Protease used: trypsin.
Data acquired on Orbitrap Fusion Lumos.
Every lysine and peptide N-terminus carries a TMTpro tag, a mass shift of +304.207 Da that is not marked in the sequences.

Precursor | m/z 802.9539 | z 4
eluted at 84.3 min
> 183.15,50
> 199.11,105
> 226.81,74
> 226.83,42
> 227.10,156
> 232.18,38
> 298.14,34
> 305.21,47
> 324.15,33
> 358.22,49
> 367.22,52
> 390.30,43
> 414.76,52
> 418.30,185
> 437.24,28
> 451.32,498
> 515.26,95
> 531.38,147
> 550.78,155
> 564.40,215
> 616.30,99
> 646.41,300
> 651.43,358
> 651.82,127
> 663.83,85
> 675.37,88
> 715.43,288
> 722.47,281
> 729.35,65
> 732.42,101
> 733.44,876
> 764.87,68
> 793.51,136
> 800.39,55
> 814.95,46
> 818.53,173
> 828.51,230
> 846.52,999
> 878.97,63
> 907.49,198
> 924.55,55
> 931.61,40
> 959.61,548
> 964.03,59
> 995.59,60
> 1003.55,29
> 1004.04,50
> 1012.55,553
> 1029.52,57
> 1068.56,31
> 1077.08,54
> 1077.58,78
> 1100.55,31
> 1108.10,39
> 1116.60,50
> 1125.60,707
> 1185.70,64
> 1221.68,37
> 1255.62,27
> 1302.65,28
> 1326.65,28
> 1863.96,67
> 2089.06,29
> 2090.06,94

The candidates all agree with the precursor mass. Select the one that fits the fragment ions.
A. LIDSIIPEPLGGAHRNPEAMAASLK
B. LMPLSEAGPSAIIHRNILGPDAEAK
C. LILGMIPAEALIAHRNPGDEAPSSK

(A)

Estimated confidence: 0.99
Fragment ions:
| m/z | ion |
|---|---|
| 451.32 | y1 |
| 564.40 | y2 |
| 651.43 | y3 |
| 722.47 | y4 |
| 793.51 | y5 |
| 924.55 | y6 |
| 995.59 | y7 |
| 1221.68 | y9 |
| 814.95 | y12(2+) |
| 878.97 | y14(2+) |
| 907.49 | y15(2+) |
| 964.03 | y16(2+) |
| 1012.55 | y17(2+) |
| 675.37 | y17(3+) |
| 1077.08 | y18(2+) |
| 1125.60 | y19(2+) |
| 418.30 | b1 |
| 531.38 | b2 |
| 646.41 | b3 |
| 733.44 | b4 |
| 846.52 | b5 |
| 959.61 | b6 |
| 1185.70 | b8 |
| 1003.55 | y17-H2O(2+) |
| 1004.04 | y17-NH3(2+) |
| 1068.56 | y18-NH3(2+) |
| 1116.60 | y19-H2O(2+) |
| 715.43 | b4-H2O |
| 828.51 | b5-H2O |
| 390.30 | a1 |
| 818.53 | a5 |
| 931.61 | a6 |
| 199.11 | int(PE-CO) |
| 227.10 | int(PE) |
| 298.14 | int(PEA) |
| 324.15 | int(PEP) |
| 437.24 | int(IPEP) |
| 305.21 | tag ion |
| 1077.58 | y18(2+) isotope |